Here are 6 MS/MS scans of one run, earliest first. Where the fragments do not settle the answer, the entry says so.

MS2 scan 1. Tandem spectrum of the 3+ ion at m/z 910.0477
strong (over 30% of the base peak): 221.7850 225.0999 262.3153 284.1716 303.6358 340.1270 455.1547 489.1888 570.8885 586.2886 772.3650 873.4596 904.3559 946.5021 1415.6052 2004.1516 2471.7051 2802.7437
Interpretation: HSDDNGQNHLEGQM[+15.9949]NFNADSSQHK via the M+2 peak, 75%; alternatively HSDDNGQNHLEGQM[+15.9949]NFN[+0.9840]ADSSQHK via the M+1 peak, 5%
The 1 Da shift has two readings: isotope or deamidation.
From protein: Glycoprotein-N-acetylgalactosamine 3-beta-galactosyltransferase 1 (C1GALT1, Q9NS00)
Measured neutral mass: 2727.121 Da (M+2 peak)
Fragment annotation (top candidate): 225.10 [b2] | 284.17 [y2] | 586.29 [y5] | 455.15 [b4] | 772.37 [y7] | 340.13 [b3]

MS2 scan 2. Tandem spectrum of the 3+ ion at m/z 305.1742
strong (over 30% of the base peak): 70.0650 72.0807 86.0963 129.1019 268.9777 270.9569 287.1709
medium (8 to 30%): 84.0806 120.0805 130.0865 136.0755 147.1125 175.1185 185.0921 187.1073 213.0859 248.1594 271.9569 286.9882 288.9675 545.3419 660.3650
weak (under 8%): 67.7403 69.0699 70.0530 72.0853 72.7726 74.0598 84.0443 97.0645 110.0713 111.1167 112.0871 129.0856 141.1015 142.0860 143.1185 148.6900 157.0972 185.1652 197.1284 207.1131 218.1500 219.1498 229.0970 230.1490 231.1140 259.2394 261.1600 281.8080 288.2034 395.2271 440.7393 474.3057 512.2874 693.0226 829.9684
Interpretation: GVPDAK[+58.0055]IR, 75%
Measured neutral mass: 912.501 Da
Fragment annotation: 70.07 [imm. P] | 129.10 [a2] | 72.08 [imm. V] | 86.10 [imm. L/I] | 660.37 [y5] | 175.12 [y1] | 545.34 [y4] | 213.09 [internal PD] | 185.09 [internal PD-CO] | 157.10 [b2] | 288.20 [y2] | 197.13 [internal VP] | 112.09 [imm. R-NH3] | 474.31 [y3]

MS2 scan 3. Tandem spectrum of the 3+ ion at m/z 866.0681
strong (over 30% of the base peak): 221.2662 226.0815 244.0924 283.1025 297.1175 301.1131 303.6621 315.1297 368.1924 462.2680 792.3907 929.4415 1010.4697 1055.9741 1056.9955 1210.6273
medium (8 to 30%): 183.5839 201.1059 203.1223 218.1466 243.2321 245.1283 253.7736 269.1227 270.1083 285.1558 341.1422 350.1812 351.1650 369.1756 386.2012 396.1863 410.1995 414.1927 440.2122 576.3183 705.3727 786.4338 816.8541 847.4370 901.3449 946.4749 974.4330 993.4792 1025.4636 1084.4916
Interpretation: ENGLAPDGASC[+57.0215]QGQPALHSENPFAK via the M+1 peak, 90%
From protein: Ubiquitin carboxyl-terminal hydrolase 42 (USP42, Q9H9J4)
Measured neutral mass: 2595.182 Da (M+1 peak)
Order taken from the database: E1-N2, P6-Q14, P15-L17, S19-E20, P22-F23, A24-K25
Fragment annotation: 1210.63 [y11] | 226.08 [b2-H2O] | 244.09 [b2] | 301.11 [b3] | 283.10 [b3-H2O] | 1055.97 [y20^2] | 792.39 [y7] | 462.27 [y4] | 929.44 [y8] | 396.19 [b4-H2O] | 386.20 [a4] | 341.14 [internal ENP] | 576.32 [y5] | 270.11 [internal PDG] | 285.16 [internal NGL] | 414.19 [b4] | 245.13 [internal PF] | 218.15 [y2]

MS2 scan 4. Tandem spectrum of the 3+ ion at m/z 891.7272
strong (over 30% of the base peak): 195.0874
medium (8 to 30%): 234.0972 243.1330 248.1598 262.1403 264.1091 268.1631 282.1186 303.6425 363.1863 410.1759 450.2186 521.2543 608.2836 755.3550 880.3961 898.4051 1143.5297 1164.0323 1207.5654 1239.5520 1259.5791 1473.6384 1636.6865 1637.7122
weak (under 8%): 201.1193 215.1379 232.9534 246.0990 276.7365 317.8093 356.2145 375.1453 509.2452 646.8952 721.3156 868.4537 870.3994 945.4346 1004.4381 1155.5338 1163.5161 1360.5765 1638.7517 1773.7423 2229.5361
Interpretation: GHSGAVM[+15.9949]ELHYNTDGSMLFSASTDK via the M+2 peak, 85%; alternatively GHSGAVM[+15.9949]ELHYN[+0.9840]TDGSMLFSASTDK via the M+1 peak, 10%
The 1 Da shift has two readings: isotope or deamidation.
From protein: U5 small nuclear ribonucleoprotein 40 kDa protein (SNRNP40, Q96DI7)
Measured neutral mass: 2672.160 Da (M+2 peak)
Order taken from the database: G1-H2, G4-A5, M7-L9, H10-Y11, N12-D14, G15-L18, D24-K25
Fragment annotation (top candidate): 195.09 [b2] | 608.28 [y6] | 1143.53 [y11] | 450.22 [y4] | 264.11 [b3-H2O] | 282.12 [b3] | 755.36 [y7] | 1473.64 [y14] | 262.14 [y2] | 243.13 [internal EL] | 363.19 [y3] | 410.18 [b5] | 521.25 [y5] | 898.41 [b9] | 880.40 [b9-H2O] | 509.25 [b6] | 215.14 [internal EL-CO]

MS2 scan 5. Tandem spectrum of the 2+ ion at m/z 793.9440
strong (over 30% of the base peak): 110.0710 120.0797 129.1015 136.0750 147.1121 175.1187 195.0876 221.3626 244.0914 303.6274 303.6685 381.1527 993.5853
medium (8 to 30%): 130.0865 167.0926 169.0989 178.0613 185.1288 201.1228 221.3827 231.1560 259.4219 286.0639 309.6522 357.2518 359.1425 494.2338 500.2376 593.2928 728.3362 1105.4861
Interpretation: GHADIVHLLLQNGAK via the M+1 peak, 85%
From protein: Kinase D-interacting substrate of 220 kDa (KIDINS220, Q9ULH0)
Measured neutral mass: 1585.873 Da (M+1 peak)
Order taken from the database: G1-H2, A3-D4, H7-A14
Fragment annotation: 195.09 [b2] | 110.07 [imm. H] | 129.10 [y1-H2O] | 147.11 [y1] | 993.59 [y9] | 381.15 [b4] | 201.12 [y2-NH3] | 167.09 [a2] | 130.09 [y1-NH3] | 593.29 [b6] | 500.24 [y5-NH3] | 494.23 [b5]

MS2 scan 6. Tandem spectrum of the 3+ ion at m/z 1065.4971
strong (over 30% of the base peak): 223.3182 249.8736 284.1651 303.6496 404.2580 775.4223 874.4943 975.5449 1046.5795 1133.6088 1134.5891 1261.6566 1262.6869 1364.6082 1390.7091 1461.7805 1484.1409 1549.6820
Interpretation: LIGPSC[+57.0215]DNVEEDMNASAQGASATVLEETRK via the M+2 peak, 35%; alternatively LIGPSC[+57.0215]DNVEEDMNASAQ[+0.9840]GASATVLEETRK via the M+1 peak, 10%; alternatively LIGPSC[+57.0215]DNVEEDMN[+0.9840]ASAQGASATVLEETRK via the M+1 peak, 5%; alternatively LIGPSC[+57.0215]DN[+0.9840]VEEDMNASAQGASATVLEETRK via the M+1 peak, 5%
The 1 Da shift has two readings: isotope or deamidation.
Measured neutral mass: 3193.469 Da (M+2 peak)
Fragment annotation (top candidate): 1261.66 [y12] | 1133.61 [y10] | 775.42 [y6] | 1046.58 [y9] | 975.54 [y8] | 404.26 [y3] | 874.49 [y7]

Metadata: The study covers Caenorhabditis elegans and Homo sapiens. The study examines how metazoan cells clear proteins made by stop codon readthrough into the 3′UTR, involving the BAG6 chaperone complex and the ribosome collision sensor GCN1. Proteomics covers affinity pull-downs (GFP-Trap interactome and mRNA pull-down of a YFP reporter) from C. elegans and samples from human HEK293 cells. The proteins were cleaved with trypsin. Acquisition details: instrument Q Exactive HF, fragmentation HCD.